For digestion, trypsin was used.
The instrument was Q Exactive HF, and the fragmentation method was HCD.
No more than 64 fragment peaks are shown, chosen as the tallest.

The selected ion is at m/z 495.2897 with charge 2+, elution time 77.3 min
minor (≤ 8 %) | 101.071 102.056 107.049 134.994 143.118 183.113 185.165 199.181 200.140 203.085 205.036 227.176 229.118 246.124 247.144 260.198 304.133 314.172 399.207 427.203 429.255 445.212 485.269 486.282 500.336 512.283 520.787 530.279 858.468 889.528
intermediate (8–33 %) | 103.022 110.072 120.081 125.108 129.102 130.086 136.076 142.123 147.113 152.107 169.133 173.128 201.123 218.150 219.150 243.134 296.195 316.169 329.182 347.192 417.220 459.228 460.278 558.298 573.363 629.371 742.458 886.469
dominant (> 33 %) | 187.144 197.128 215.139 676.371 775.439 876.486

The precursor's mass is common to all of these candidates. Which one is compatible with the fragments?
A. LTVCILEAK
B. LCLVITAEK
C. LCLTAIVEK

A
Tally of matched b and y ions: 10 for A, 4 for B and 2 for C.

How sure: 99%
Ions assigned: 102.056 imm(E); 129.102 y1-18; 130.086 y1-17; 147.113 y1; 187.144 a2; 197.128 b2-18; 199.181 internal IL-28; 200.140 y2-18; 201.123 y2-17; 203.085 internal VC; 215.139 b2; 218.150 y2; 227.176 internal IL; 243.134 internal LE; 296.195 b3-18; 304.133 internal TVC; 314.172 internal LEA; 316.169 internal VCI; 329.182 y3-18; 347.192 y3; 399.207 b4-18; 417.220 b4; 429.255 internal VCIL; 459.228 internal CILE; 460.278 y4; 486.282 precursor-18^2; 573.363 y5; 676.371 y6; 775.439 y7; 858.468 y8-18; 876.486 y8